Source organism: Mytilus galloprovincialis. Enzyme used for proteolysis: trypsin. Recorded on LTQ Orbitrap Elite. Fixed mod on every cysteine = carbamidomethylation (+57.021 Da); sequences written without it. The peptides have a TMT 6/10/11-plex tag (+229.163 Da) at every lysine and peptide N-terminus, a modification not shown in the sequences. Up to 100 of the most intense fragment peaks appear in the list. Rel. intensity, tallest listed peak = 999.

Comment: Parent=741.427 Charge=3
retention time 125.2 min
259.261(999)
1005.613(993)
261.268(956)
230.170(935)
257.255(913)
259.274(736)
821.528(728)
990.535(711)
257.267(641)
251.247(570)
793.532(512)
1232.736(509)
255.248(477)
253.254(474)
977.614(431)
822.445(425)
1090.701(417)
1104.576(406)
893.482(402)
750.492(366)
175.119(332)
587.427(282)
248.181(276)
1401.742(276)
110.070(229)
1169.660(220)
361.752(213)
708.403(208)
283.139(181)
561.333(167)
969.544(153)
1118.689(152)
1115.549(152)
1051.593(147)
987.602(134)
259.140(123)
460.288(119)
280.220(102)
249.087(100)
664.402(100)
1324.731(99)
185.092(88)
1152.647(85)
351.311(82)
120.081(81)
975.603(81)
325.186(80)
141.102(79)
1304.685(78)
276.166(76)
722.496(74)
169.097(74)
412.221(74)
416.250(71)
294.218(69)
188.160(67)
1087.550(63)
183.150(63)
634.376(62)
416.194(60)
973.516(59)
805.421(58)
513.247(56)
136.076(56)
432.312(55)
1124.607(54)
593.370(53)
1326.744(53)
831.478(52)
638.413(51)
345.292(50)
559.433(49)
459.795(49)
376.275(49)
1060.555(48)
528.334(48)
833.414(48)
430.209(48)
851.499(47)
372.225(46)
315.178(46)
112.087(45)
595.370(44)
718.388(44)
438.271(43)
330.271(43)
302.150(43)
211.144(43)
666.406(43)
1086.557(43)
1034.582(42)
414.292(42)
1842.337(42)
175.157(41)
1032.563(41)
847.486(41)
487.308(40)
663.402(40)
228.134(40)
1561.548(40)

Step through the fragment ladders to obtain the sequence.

Precursor record: m/z 741.427 | charge 3+ | neutral mass 2221.259 Da.

Beginning at water plus a proton (19.018), read the y ions from the C-terminus:
y1 175.119: +156.101 = R
y2 276.166: +101.047 = T
y4 460.288: +184.122 = a gap that could be A + L/I
y5 561.333: +101.045 = T
y6 708.403: +147.070 = F
y7 822.445: +114.042 = N
y8 893.482: +71.037 = A
y9 990.535: +97.053 = P
y10 1104.576: +114.041 = N
y12 1304.685: +200.109 = a gap that could be L/I + S, or T + V
y13 1401.742: +97.057 = P
From the last y ion up to MH+: 820.52 = unidentified residues

The b-ion series, read from the N-terminus, with a start of 1.007 (one proton):
b1 587.427: +586.420 = K(+229.16) with the terminal +229.16
b2 750.492: +163.065 = Y
b3 821.528: +71.036 = A
b5 1005.613: +184.085 = a gap that could be P + S
b6 1118.689: +113.076 = L/I
b7 1232.736: +114.047 = N

From b 1005.613, y 1304.685 and the neutral mass: 87.02 = S

Result: KYAPSLNPANFT{184.122}TR, incomplete where a mass is shown. Leu and Ile weigh the same, so both are written L.

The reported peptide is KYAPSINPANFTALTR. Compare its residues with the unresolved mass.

AL accounts for the 184.122 gap (calc. 184.121).
The peptide's calculated mass is 2221.262 Da.

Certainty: 0.99
Identified fragments: 112.09: imm R-NH3, 120.08: imm F, 136.08: imm Y, 175.12: y1, 230.17: tag ion, 259.14: y2-NH3, 276.17: y2, 283.14: internal NPA, 294.22: b1^2+, 325.19: internal INP, 372.23: y3-NH3, 412.22: internal PSIN, 430.21: internal PANF, 459.80: b4^2+, 460.29: y4, 559.43: a1, 561.33: y5, 587.43: b1, 708.40: y6, 722.50: a2, 750.49: b2, 793.53: a3, 805.42: y7-NH3, 821.53: b3, 822.45: y7, 831.48: b11^2+, 893.48: y8, 973.52: y9-NH3, 977.61: a5, 987.60: b5-H2O, 990.54: y9, 1005.61: b5, 1086.56: y10-H2O, 1087.55: y10-NH3, 1090.70: a6, 1104.58: y10, 1118.69: b6, 1232.74: b7, 1304.69: y12, 1401.74: y13